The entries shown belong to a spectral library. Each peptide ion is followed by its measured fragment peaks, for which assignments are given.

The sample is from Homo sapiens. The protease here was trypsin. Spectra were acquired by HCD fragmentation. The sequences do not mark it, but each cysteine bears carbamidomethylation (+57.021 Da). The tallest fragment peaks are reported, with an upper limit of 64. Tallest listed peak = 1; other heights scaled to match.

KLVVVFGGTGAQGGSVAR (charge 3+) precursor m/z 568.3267
120.081 : 0.122 imm(F)
129.066 : 0.032 internal GA
129.103 : 0.122
136.076 : 0.022
141.066 : 0.022 internal GT-H2O
158.093 : 0.016 y1-NH3+
159.077 : 0.018 internal GT
171.149 : 0.026 internal VV-CO
175.119 : 0.107 y1+
183.150 : 0.054
198.088 : 0.068
199.145 : 0.032 internal VV
200.103 : 0.021 internal AQ
213.160 : 0.029 internal LV
219.148 : 0.023
229.130 : 0.024 y2-NH3+
246.156 : 0.138 y2+
265.117 : 0.020
284.009 : 0.026
284.186 : 0.078
328.678 : 0.121 y7-H2O++
337.684 : 0.024 y7++
341.255 : 0.078 b3+
345.153 : 0.025
345.225 : 0.060 y3+
364.688 : 0.022 y8-NH3++
394.171 : 0.027
432.256 : 0.063 y4+
440.323 : 0.117 b4+
442.276 : 0.049 b9-H2O++
448.770 : 0.020
470.783 : 0.071 b10-H2O++
478.970 : 0.020
489.278 : 0.196 y5+
496.991 : 0.019
500.248 : 0.017 y12-H2O++
511.396 : 0.030 a5+
539.393 : 0.198 b5+
540.275 : 0.026
546.300 : 1.000 y6+
602.362 : 0.016
656.345 : 0.018 y7-H2O+
657.334 : 0.163 y7-NH3+
660.349 : 0.016
674.358 : 0.424 y7+
686.460 : 0.092 b6+
691.618 : 0.018
743.483 : 0.028 b7+
745.393 : 0.069 y8+
800.503 : 0.055 b8+
802.415 : 0.102 y9+
803.430 : 0.060
846.414 : 0.067
901.540 : 0.033
930.535 : 0.019
941.567 : 0.018
958.578 : 0.144 b10+
1011.610 : 0.031
1018.488 : 0.021
1029.607 : 0.032 b11+
1030.615 : 0.062
1278.670 : 0.018
1446.218 : 0.018
1520.228 : 0.021
Probability correct: 99%

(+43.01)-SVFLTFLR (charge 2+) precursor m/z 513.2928
103.051 : 0.026 a1+
110.072 : 0.020
114.092 : 0.031
120.081 : 0.518 imm(F)
129.103 : 0.031
131.045 : 0.066 b1+
132.102 : 0.028
136.076 : 0.029
147.113 : 0.025
158.093 : 0.025 y1-NH3+
159.113 : 0.296
169.098 : 0.015
175.119 : 0.233 y1+
184.109 : 0.015
187.108 : 0.114
187.144 : 0.029 internal LT-CO
201.124 : 0.022
212.103 : 0.576 b2-H2O+
215.140 : 0.030 internal LT
219.150 : 0.064 internal VF-CO
221.129 : 0.026 internal TF-CO
225.127 : 0.031
230.114 : 0.288 b2+
233.165 : 0.164 internal FL-CO
247.145 : 0.029 internal VF
249.124 : 0.028 internal TF
261.160 : 0.069 internal FL
271.177 : 0.085 y2-NH3+
282.182 : 0.029
288.204 : 0.071 y2+
300.156 : 0.046
308.141 : 0.059
309.152 : 0.094
309.649 : 0.258
318.155 : 0.139
318.655 : 0.296
327.160 : 0.156
327.180 : 0.107
334.177 : 0.032
336.166 : 0.189
336.665 : 0.310
344.198 : 0.039 internal FLT-H2O
349.186 : 0.049 a3+
362.209 : 0.049 internal FLT
377.183 : 0.135 b3+
383.202 : 0.040
389.735 : 0.068 y6-H2O++
394.312 : 0.043
412.321 : 0.039
418.245 : 0.036 y3-NH3+
430.333 : 0.031
435.272 : 0.161 y3+
448.342 : 0.045
518.312 : 0.023 y4-H2O+
519.290 : 0.018 y4-NH3+
536.320 : 0.771 y4+
561.374 : 0.022
631.393 : 0.063 y5-H2O+
632.387 : 0.015
649.404 : 0.728 y5+
778.461 : 0.047 y6-H2O+
796.473 : 1.000 y6+
797.392 : 0.015
895.540 : 0.078 y7+
Probability correct: 99%

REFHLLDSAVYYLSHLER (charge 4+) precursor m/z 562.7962
110.072 : 0.173 imm(H)
136.076 : 1.000 imm(Y)
175.120 : 0.135 y1+
185.057 : 0.028
199.181 : 0.097
225.100 : 0.032 internal SH
256.094 : 0.132 internal DSA-H2O
271.647 : 0.263
274.104 : 0.137 internal DSA
277.657 : 0.124 y4++
285.644 : 0.532 b4++
299.141 : 0.048 internal YY-CO
304.162 : 0.054 y2+
321.175 : 0.100 y5++
327.135 : 0.031 internal YY
328.187 : 0.029
338.185 : 0.026 internal LSH
342.186 : 0.366 b5++
373.173 : 0.116 internal DSAV
373.590 : 0.031
377.716 : 0.085 y6++
387.189 : 0.043 internal LDSA
398.729 : 0.043 b6++
405.227 : 0.029 a3+
417.246 : 0.185 y3+
426.201 : 0.027 internal VYY
433.220 : 0.186 b3+
455.765 : 0.052
456.242 : 0.365 b7++
459.244 : 0.051 y7++
459.752 : 0.038
490.753 : 0.263 b8-H2O++
499.757 : 0.295 b8++
521.282 : 0.087
526.273 : 0.560 b9-H2O++
535.277 : 0.523 b9++
537.297 : 0.103
540.780 : 0.121 y8++
542.287 : 0.121 a4+
554.307 : 0.245 y4+
558.290 : 0.044 precursor-H2O++++
570.281 : 0.984 b4+
570.815 : 0.089
584.810 : 0.402 b10++
590.316 : 0.047 y9++
618.829 : 0.156
625.838 : 0.046 y10++
641.340 : 0.821 y5+
666.344 : 0.137 b11++
668.873 : 0.036
669.352 : 0.056 y11++
683.365 : 0.210 b5+
726.865 : 0.045 y12++
727.363 : 0.098
737.234 : 0.025
754.425 : 0.500 y6+
783.909 : 0.040
796.444 : 0.040 b6+
917.482 : 0.383 y7+
918.496 : 0.235
1069.549 : 0.056 b9+
1080.554 : 0.450 y8+
1168.611 : 0.057 b10+
1179.627 : 0.089 y9+
Probability correct: 99%

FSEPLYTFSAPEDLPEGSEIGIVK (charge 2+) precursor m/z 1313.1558
120.081 : 0.052 imm(F)
183.149 : 0.115 internal PL-CO
211.144 : 0.211 internal PL
217.097 : 0.043 b2-H2O+
227.103 : 0.044 internal EP
228.171 : 0.052 y2-H2O+
235.108 : 0.042 b2+
246.181 : 0.060 y2+
296.124 : 0.038 internal SEP-H2O
314.134 : 0.053 internal SEP
346.140 : 0.069 b3-H2O+
346.212 : 0.039
374.208 : 0.233 internal PLY
409.208 : 0.088
416.287 : 0.154 y4+
457.245 : 0.232
461.204 : 0.056 b4+
475.256 : 0.140 internal PLYT
521.276 : 0.040
529.372 : 0.079 y5+
546.293 : 0.062 a5+
556.277 : 0.049 b5-H2O+
572.272 : 0.082
574.287 : 0.086 b5+
590.285 : 0.039
594.329 : 0.045
604.314 : 0.092
613.283 : 0.056 internal PEGSEI
622.324 : 0.092 internal PLYTF
655.308 : 0.047
658.414 : 0.039 y6+
673.323 : 0.042
691.345 : 0.075
709.355 : 0.116 a6+
719.340 : 0.077 b6-H2O+
737.350 : 0.103 b6+
744.376 : 0.044
762.381 : 0.085
780.394 : 0.071
783.388 : 0.066
802.377 : 0.066
802.467 : 0.122 y8+
820.388 : 0.122 b7-H2O+
838.398 : 0.079 b7+
882.457 : 0.050
954.409 : 0.040
967.456 : 0.071 b8-H2O+
985.466 : 0.047 b8+
1028.563 : 0.570 y10+
1067.489 : 0.063
1107.512 : 0.048
1125.525 : 0.113 b10-H2O+
1131.582 : 0.039 y21++
1141.647 : 0.221 y11+
1143.535 : 0.057 b10+
1237.594 : 0.054
1256.671 : 0.077 y12+
1295.717 : 0.062
1336.668 : 0.052
1482.770 : 1.000 y14+
1553.807 : 0.214 y15+
1640.840 : 0.276 y16+
1787.909 : 0.152 y17+
1888.960 : 0.145 y18+
Probability correct: 99%